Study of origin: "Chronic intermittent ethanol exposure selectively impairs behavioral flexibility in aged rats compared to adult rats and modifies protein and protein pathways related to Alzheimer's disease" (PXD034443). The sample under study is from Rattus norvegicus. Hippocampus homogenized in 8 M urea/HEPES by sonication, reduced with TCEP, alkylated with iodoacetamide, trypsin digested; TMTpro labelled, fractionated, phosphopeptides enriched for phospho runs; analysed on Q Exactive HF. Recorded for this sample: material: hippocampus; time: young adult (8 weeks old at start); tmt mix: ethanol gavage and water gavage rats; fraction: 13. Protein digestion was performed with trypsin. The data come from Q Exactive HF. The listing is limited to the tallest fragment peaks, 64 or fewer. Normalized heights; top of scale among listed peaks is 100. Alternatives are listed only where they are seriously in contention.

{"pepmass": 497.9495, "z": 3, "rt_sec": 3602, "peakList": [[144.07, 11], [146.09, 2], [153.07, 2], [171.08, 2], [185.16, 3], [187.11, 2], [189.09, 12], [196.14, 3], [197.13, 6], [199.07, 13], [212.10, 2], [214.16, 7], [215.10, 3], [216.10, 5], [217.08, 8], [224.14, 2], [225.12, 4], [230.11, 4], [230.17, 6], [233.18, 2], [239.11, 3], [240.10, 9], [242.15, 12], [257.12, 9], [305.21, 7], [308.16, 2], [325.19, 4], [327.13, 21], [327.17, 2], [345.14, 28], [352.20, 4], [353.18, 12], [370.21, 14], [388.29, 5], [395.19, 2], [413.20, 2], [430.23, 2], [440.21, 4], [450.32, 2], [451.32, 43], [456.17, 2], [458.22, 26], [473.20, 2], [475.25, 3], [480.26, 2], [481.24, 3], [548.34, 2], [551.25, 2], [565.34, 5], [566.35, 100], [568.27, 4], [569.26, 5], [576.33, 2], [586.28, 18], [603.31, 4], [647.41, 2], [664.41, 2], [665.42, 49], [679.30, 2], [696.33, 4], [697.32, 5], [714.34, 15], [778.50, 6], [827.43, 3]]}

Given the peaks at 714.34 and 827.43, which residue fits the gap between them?
Gap 113.09: leucine or isoleucine (L/I), residue mass 113.08.

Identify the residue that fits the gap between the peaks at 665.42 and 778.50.
Here the gap is 113.08, a match for leucine or isoleucine (L/I) with its residue mass of 113.08.

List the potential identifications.
DTQLQQIVDK(tmtpro) (0.99)

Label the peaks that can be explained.
y2 (566.35) | y3 (665.42) | y1 (451.32) | b3 (345.14) | b4 (458.22) | b3-H2O (327.13) | b5 (586.28) | b6 (714.34) | QLQ internal (370.21) | b2-H2O (199.07) | a2 (189.09) | QL internal (242.15) | QQ internal (257.12) | b2 (217.08) | QL-CO internal (214.16) | cleaved tag (305.21) | y4 (778.50) | b6-NH3 (697.32) | y7-H2O^2 (565.34) | b5-NH3 (569.26) | b6-H2O (696.33) | b4-H2O (440.21) | b5-H2O (568.27) | TQ internal (230.11) | b7 (827.43) | VD internal (215.10) | TQ-H2O internal (212.10) | y2-H2O (548.34) | a4 (430.23) | VD-CO internal (187.11) | y3-H2O (647.41)

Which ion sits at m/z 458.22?
It is b4 at m/z 458.22: the first 4 residues (DTQL), charge 1+.

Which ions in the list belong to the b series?
b2, b3, b4, b5, b6 and b7.

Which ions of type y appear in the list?
y1, y2, y3 and y4.